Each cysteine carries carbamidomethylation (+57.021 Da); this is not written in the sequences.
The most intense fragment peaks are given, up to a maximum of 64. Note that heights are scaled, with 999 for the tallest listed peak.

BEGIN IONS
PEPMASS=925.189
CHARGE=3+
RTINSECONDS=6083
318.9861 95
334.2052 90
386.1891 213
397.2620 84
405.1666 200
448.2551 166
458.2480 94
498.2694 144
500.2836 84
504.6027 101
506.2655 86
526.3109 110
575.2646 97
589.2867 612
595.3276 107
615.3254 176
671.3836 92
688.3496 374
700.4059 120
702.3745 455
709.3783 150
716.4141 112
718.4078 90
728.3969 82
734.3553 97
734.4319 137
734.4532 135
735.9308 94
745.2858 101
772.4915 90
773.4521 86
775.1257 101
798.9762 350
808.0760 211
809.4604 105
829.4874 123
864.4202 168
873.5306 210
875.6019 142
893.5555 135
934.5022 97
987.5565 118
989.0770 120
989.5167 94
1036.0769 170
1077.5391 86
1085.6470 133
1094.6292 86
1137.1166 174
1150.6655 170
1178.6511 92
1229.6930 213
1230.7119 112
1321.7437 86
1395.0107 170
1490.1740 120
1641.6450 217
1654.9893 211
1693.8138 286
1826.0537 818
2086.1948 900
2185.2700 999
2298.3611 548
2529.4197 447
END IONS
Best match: MLACIVLFETKPPMGLVTTLANILK
Probability: 99%
Elemental formula: C127H217N29O33S3; Share of listed intensity explained: 48%; Protein match: Vitellogenin (LOC115192166, A0A674F724); Order not shown by the fragments: L7-F8, T10-K11, P13-V17, T19-K25
Identified fragments:
m/z 589.2867: b(5)
m/z 595.3276: int. PPMGLV
m/z 688.3496: b(6)
m/z 702.3745: b(12)^2
m/z 734.4319: y(14)^2
m/z 772.4915: y(7)
m/z 873.5306: y(8)
m/z 1077.5391: b(9)
m/z 1229.6930: y(22)^2
m/z 1321.7437: y(24)^2
m/z 1826.0537: y(17)
m/z 2086.1948: y(19)
m/z 2185.2700: y(20)
m/z 2298.3611: y(21)
m/z 2529.4197: y(23)

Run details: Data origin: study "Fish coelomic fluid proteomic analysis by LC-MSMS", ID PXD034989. Proteins were subjected to digestion with trypsin. Recorded on timsTOF Pro.